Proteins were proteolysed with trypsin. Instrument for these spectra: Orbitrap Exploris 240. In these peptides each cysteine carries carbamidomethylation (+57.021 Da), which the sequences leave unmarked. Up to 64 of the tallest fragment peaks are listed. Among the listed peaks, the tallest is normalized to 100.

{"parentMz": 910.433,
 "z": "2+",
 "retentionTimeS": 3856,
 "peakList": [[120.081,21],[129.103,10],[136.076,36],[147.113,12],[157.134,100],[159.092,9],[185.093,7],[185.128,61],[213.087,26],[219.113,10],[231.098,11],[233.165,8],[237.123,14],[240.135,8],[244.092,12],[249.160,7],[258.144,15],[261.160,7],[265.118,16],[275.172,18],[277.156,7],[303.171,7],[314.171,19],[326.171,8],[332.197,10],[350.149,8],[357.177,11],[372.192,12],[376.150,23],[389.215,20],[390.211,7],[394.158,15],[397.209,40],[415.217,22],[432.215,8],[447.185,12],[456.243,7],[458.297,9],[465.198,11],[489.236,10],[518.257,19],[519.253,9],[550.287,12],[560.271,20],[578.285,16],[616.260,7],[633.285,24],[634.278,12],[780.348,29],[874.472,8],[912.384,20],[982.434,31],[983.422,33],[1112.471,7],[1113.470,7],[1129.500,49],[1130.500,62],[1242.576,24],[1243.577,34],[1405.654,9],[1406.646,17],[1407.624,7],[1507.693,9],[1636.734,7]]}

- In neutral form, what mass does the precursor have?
  1818.851 Da, obtained as 2 × (m/z − 1.00728).

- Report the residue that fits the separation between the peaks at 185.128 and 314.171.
  The two peaks differ by 129.043; this matches glutamate (E), residue mass 129.043.

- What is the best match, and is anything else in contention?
  AIETYIFAMFDENQK 99%

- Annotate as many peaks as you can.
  [(157.134, "a2"), (1130.500, "y9 isotope"), (185.128, "b2"), (1129.500, "y9"), (397.209, "b4-H2O"), (136.076, "immonium Y"), (1243.577, "y10 isotope"), (982.434, "y8"), (780.348, "y6"), (213.087, "internal ET-H2O"), (1242.576, "y10"), (633.285, "y5"), (415.217, "b4"), (120.081, "immonium F"), (560.271, "b5-H2O"), (389.215, "y3"), (518.257, "y4"), (314.171, "b3"), (275.172, "y2"), (265.118, "internal TY"), (578.285, "b5"), (258.144, "y2-NH3"), (237.123, "internal TY-CO"), (244.092, "internal EN"), (147.113, "y1"), (372.192, "y3-NH3"), (550.287, "a5"), (231.098, "internal ET"), (332.197, "internal IFA"), (129.103, "y1-H2O"), (219.113, "internal FA"), (1405.654, "y11"), (233.165, "internal IF-CO"), (261.160, "internal IF"), (616.260, "y5-NH3"), (1113.470, "y9-NH3 isotope"), (1112.471, "y9-NH3"), (249.160, "internal YI-CO"), (277.156, "internal YI")]

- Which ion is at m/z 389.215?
  m/z 389.215 is due to y3, that is, the last 3 residues (NQK), charge 1+.

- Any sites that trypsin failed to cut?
  Zero missed sites.

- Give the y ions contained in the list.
  y1, y2, y3, y4, y5, y6, y8, y9, y10 and y11.